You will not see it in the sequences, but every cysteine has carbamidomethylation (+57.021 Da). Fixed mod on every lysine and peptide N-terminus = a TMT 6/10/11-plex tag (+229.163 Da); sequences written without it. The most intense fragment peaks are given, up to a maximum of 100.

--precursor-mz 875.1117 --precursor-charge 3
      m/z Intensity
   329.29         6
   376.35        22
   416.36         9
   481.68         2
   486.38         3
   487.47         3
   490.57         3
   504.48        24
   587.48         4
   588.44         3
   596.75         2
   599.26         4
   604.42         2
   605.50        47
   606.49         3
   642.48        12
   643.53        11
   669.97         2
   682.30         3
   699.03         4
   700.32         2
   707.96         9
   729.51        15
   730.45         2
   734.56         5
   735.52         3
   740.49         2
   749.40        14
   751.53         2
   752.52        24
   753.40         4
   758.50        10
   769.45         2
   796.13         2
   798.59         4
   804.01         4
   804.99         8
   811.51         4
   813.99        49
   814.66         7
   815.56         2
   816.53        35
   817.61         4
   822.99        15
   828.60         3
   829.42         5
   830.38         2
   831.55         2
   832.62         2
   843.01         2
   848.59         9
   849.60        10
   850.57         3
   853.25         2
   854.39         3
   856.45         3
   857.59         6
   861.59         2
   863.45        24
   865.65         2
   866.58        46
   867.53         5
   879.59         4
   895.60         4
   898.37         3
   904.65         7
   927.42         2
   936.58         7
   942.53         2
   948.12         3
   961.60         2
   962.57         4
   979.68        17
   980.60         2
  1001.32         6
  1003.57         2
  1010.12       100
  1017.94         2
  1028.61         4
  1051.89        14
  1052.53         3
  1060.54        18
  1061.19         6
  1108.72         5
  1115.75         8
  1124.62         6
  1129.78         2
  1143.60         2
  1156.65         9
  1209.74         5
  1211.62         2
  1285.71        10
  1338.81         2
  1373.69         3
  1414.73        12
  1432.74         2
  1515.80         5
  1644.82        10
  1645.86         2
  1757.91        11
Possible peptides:
1) VSPESSPDQEETEINFTQK (99%)
PTMs: only the fixed ones; Formula: C107[13C]8H181N25[15N]2O42; Monoisotopic mass: 2622.3067 Da; Intensity explained: 76%; Source protein: E3 ubiquitin-protein ligase RNF168 (RNF168, Q8IYW5); Protein positions: 410-428; Protein's organism: Homo sapiens; Measured neutral mass: 2622.313 Da; Order taken from the database: P3-E4, P7-D8
Ion assignments:
1010.12 → b16++
813.99 → b13-H2O++
605.50 → y3
866.58 → y5
816.53 → b6
504.48 → y2
752.52 → y4
376.35 → y1
1060.54 → b17++
979.68 → y6
729.51 → b5
822.99 → b13++
749.40 → b12-H2O++
642.48 → b4
1414.73 → b11
1757.91 → b14
849.60 → y5-NH3
758.50 → b12++
1285.71 → b10
1644.82 → b13
1156.65 → b9
707.96 → b11++
848.59 → y5-H2O
416.36 → b2
1115.75 → b18-H2O++
904.65 → y13++
936.58 → b15++
1124.62 → b18++
329.29 → b1
1209.74 → y8
1108.72 → y7
1515.80 → b12
867.53 → y5 13C
1028.61 → b8
879.59 → b14++
587.48 → y3-H2O
699.03 → b11-H2O++
817.61 → b6 13C
753.40 → y4 13C
948.12 → y14++
486.38 → y2-H2O
850.57 → y5-NH3 13C
490.57 → y6++
606.49 → y3 13C
1645.86 → b13 13C
980.60 → y6 13C
1338.81 → y9
730.45 → b5 13C

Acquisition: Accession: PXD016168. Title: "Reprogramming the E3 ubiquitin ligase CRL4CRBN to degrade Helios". Species: Homo sapiens. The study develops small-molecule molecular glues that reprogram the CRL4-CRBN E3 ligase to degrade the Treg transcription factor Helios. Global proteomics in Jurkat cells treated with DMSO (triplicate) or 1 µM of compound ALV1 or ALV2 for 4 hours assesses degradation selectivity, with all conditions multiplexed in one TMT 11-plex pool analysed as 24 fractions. Recorded for this sample: run type: fraction series; strain: Jurkat; material: cells; health: T-cell acute lymphoblastic leukemia cell line; time: 4 hours; tmt channels: vehicle (DMSO) x3, ALV1 1 µM, ALV2 1 µM; fraction: 20. The peptides result from digestion with trypsin. The spectra come from Orbitrap Fusion Lumos, and fragmentation was by CID. Fragment m/z values are accurate only to about 0.5.